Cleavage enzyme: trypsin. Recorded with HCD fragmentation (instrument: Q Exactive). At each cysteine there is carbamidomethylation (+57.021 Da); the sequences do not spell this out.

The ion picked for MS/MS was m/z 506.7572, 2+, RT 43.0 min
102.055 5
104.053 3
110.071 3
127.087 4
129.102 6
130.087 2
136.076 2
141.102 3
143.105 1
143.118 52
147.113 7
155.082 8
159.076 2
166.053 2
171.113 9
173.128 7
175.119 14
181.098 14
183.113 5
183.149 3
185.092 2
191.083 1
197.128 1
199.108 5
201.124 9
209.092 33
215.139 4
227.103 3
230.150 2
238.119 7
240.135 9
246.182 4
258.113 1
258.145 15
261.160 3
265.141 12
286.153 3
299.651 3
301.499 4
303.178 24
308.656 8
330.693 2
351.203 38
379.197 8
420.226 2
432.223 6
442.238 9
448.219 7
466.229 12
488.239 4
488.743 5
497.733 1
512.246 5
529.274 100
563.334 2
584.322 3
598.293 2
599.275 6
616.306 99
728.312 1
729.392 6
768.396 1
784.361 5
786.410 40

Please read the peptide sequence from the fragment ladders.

The neutral mass of the precursor (m/z 506.7572, 2+) is 1011.500 Da.

y ladder, read from the C-terminal end, beginning with water plus a proton (19.018):
y1 175.119: +156.101 = R
y2 303.178: +128.059 = Q
y3 432.223: +129.045 = E
y4 529.274: +97.051 = P
y5 616.306: +87.032 = S
y6 729.392: +113.086 = L/I
y7 786.410: +57.018 = G
MH+ minus the last y ion: 226.10 = possibly E + P (order not shown)

These steps get as far as [gap 226.10]GLSPEQR, leaving the gaps open. I and L are not distinguished.

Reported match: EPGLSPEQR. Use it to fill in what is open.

226.10: EP, 226.095 by calculation
Calculated mass 1011.499 Da; observed 1011.500 Da.

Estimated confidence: 99%
Labelled peaks:
  102.055 a1
  127.087 int(PG-CO)
  143.118 int(GL-CO)
  155.082 int(PG)
  171.113 int(GL)
  173.128 int(LS-CO)
  175.119 y1
  183.113 int(LS-H2O)
  185.092 int(SP)
  199.108 a2
  201.124 int(LS)
  209.092 b2-H2O
  227.103 b2
  240.135 int(GLS-H2O)
  258.145 int(GLS)
  265.141 y4++
  286.153 y2-NH3
  299.651 y5-H2O++
  303.178 y2
  308.656 y5++
  379.197 b4-H2O
  432.223 y3
  442.238 y8++
  466.229 b5-H2O
  512.246 y4-NH3
  529.274 y4
  598.293 y5-H2O
  599.275 y5-NH3
  616.306 y5
  729.392 y6
  768.396 y7-H2O
  786.410 y7